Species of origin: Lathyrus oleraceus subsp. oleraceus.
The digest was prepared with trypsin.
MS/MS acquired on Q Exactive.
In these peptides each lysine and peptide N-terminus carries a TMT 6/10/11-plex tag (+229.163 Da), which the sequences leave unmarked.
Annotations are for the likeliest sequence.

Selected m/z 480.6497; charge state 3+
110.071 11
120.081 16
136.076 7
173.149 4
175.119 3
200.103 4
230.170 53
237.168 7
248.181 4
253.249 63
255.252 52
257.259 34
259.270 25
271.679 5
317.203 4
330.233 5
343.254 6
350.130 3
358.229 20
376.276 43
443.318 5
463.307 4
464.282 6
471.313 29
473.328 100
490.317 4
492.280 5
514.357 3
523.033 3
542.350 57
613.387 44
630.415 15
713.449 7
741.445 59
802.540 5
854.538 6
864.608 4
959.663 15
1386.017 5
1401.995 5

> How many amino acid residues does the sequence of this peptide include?
Number of residues: 9.

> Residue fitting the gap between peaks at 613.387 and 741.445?
Observed difference: 128.058. Matching residue: glutamine (Q). Residue mass: 128.059.

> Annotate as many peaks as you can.
376.276  y1 +K
473.328  y2 +P
237.168  y2++
358.229  b1 +Q
471.313  b2 +L
542.350  b3 +A
613.387  b4 +A
741.445  b5 +Q
330.233  a1
443.318  a2
514.357  a3
713.449  a5
200.103  internal-AQ
230.170  tag ion

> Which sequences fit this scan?
QLAAQLIPK, high

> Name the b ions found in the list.
b1, b2, b3, b4 and b5.

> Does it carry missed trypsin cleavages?
Missed sites: 0.